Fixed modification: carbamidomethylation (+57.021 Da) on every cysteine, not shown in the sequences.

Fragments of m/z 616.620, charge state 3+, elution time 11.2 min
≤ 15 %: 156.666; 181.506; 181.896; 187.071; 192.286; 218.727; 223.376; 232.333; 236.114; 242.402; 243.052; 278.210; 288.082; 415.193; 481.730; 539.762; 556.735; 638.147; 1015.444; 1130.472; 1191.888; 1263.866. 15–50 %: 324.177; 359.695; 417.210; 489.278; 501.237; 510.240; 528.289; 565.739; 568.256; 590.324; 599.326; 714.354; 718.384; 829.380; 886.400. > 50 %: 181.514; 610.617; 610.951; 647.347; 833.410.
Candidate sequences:
* QRTAAADDGEDAGTGKER - very strong, 98%
Modified residues: none
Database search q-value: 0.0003
Residues the ladder does not order: Q1-A5, G15-R18
Identified fragments: 489.278 (y4+); 590.324 (y5+); 647.347 (y6+); 324.177 (y6++); 718.384 (y7+); 359.695 (y7++); 833.410 (y8+); 417.210 (y8++); 481.730 (y9++); 510.240 (y10++); 528.289 (b5+); 599.326 (b6+); 714.354 (b7+); 829.380 (b8+); 415.193 (b8++); 886.400 (b9+); 1015.444 (b10+); 1130.472 (b11+); 565.739 (b11++); 501.237 (y10-H2O++); 556.735 (b11-H2O++); 610.617 (p-H2O+++); 610.951 (p-NH3+++); 187.071 (internal AD); 288.082 (internal DDG)

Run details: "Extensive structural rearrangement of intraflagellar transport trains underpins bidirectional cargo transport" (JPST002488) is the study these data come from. The sample analysed here came from Chlamydomonas reinhardtii. Experimental condition: strain: CC-4422 (dhc1b-3, mt+); genotype: dhc1b-3 temperature-sensitive dynein-2 heavy chain mutant; material: cilia; treatment: 34 °C for 10 hours, in situ DSSO cross-linking; medium: Tris-acetate-phosphate (TAP); extract: DSSO cross-linked peptides, size exclusion chromatography fraction; fraction: SEC B12. The proteins underwent trypsin digestion. Tandem mass spectra were obtained on Orbitrap Eclipse.